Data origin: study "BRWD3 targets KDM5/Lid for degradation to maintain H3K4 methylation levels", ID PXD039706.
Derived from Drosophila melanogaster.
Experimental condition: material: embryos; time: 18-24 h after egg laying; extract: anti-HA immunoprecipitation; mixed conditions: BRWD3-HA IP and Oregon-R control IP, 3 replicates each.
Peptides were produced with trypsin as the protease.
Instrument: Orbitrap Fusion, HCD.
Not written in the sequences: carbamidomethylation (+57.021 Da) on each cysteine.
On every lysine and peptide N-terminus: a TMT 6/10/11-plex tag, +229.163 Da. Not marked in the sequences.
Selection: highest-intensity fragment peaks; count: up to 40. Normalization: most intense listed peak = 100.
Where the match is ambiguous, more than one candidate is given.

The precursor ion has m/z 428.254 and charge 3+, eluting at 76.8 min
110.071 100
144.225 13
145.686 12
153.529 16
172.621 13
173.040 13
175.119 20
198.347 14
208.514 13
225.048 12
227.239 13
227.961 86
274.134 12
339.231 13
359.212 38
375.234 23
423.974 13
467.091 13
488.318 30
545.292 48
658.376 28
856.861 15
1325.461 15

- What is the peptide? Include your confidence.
  EWLHLLSR (near certain)

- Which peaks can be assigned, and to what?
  [(175.12, "y(1)"), (375.23, "y(3)"), (488.32, "y(4)"), (359.21, "b(1)"), (545.29, "b(2)"), (658.38, "b(3)"), (110.07, "imm. H")]

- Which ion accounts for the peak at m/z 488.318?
  Peak m/z 488.318 -> y(4): the last 4 residues (LLSR), charge 1+.

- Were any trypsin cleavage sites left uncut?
  No, none.

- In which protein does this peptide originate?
  E3 ubiquitin-protein ligase Smurf1 (Smurf, Q9V853), residues 749 to 756.